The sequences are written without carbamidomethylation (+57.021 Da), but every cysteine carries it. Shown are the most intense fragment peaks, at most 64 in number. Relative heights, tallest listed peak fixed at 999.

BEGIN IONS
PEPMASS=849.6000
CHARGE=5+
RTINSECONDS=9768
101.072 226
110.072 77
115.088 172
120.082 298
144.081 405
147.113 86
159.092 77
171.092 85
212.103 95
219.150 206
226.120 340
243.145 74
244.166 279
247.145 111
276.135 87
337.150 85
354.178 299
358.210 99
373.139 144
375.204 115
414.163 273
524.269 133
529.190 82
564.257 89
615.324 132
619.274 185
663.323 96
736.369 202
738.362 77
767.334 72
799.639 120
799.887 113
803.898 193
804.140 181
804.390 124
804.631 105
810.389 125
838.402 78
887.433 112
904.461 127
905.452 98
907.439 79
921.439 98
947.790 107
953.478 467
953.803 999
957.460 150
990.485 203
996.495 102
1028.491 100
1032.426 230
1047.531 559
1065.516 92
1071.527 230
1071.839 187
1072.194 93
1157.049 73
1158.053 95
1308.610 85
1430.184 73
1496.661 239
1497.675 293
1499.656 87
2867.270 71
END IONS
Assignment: VFQEDPNSDPQQPTFSLTAHLHQAHSQDVNCVAWNPK isolated at M+1
Est. probability: 70%
Labelled peaks: 147.113 y1+, 244.166 y2+, 358.210 y3+, 615.324 y5+, 1157.049 y20++, 838.402 y22+++, 887.433 y23+++, 953.478 y25+++, 247.145 b2+, 375.204 b3+, 619.274 b5+, 1032.426 b9+, 171.092 y3-NH3++, 219.150 a2+, 354.178 internal PQQ, 373.139 internal QED, 414.163 internal DPNS, 101.072 imm(Q), 110.072 imm(H), 120.082 imm(F), 159.092 imm(W)

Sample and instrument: The sample under study is from Homo sapiens. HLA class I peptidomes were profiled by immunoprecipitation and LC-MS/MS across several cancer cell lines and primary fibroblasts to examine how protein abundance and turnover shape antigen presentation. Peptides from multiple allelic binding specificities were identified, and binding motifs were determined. Recorded for this sample: material: cells; extract: HLA class I bound peptides (immunoprecipitation); fraction: SCX fraction 3. Fragmented by HCD.